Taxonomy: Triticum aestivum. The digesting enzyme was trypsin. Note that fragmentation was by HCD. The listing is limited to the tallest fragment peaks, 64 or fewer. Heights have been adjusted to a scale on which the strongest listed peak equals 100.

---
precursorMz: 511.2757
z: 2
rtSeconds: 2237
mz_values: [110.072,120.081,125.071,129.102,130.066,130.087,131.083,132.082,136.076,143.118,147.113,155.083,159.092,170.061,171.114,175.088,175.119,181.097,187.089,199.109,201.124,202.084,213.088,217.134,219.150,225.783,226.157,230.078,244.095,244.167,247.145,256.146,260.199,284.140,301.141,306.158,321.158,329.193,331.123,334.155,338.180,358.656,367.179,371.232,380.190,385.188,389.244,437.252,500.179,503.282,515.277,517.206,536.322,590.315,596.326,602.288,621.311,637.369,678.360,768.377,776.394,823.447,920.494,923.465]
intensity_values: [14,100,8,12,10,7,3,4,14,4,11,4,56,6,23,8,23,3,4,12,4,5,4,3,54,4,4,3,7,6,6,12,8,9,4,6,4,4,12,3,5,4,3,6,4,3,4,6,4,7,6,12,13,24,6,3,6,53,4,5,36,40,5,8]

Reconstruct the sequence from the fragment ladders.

The precursor, m/z 511.2757 with charge state 2+, has neutral mass 1020.537 Da.

Reading from the C-terminal end, the y series starts at water plus a proton (19.018):
y1 175.119: +156.101 = R
y2 338.180: +163.061 = Y
y3 437.252: +99.072 = V
y4 536.322: +99.070 = V
y5 637.369: +101.047 = T
y6 823.447: +186.078 = W
y7 920.494: +97.047 = P
From the last y ion to the whole peptide (MH+): 101.05 = T

b ions in order from the N-terminus, measured from a proton (1.007):
b2 199.109: +198.102 = maybe P + T; order not shown
b3 385.188: +186.079 = W

Peptide: TPWTVVYR | calculated mass: 1020.539 Da.

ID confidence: 99%
Peak identities: immonium Y 136.08 | immonium W 159.09 | a2 171.11 | y1 175.12 | b2-H2O 181.10 | b2 199.11 | y2-NH3 321.16 | y2 338.18 | b3-H2O 367.18 | b3 385.19 | y3 437.25 | y4 536.32 | y5 637.37 | y6 823.45 | y7 920.49